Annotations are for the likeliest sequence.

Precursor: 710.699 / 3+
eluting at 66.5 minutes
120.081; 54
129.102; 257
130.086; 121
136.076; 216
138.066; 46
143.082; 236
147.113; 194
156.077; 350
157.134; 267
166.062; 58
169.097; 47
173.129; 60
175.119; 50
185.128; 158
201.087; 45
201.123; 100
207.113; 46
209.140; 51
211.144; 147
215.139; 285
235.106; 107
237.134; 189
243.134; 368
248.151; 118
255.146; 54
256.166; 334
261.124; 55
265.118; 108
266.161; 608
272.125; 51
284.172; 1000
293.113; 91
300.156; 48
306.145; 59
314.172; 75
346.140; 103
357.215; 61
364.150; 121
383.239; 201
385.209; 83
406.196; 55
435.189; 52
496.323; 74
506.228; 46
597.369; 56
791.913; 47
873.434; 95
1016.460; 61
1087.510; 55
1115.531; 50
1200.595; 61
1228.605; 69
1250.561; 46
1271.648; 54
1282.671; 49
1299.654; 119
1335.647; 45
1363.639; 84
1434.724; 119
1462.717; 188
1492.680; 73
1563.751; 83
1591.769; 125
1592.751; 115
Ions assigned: 147.11 is y_1 +K, 284.17 is y_2 +H, 383.24 is y_3 +V, 496.32 is y_4 +L, 597.37 is y_5 +T, 791.91 is y_14++, 873.43 is y_15++ +Y, 143.08 is b_2 +AA, 256.17 is b_3 +I, 385.21 is b_4 +E, 129.10 is y_1-H2O, 130.09 is y_1-NH3, 266.16 is y_2-H2O, 357.22 is a_4, 300.16 is int(AID), 314.17 is int(AIE), 346.14 is int(EYA-H2O), 364.15 is int(EYA), 406.20 is int(IEY), 136.08 is Imm-Y
Assignment: AAIEYAIDNDRDSVTLVHK [99%]
PTMs: none | Formula: C92H148N26O32 | Theoretical neutral mass: 2129.0753 Da | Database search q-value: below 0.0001 | Precursor neutral mass: 2129.075 Da

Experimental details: The study covers Candida albicans and Proteus mirabilis HI4320. Experimental condition: strain: HI4320; medium: KBM cell culture medium; treatment: none (unconditioned medium); time: 5 h. The protein sample was treated with trypsin for digestion. The spectra were recorded on Q Exactive HF.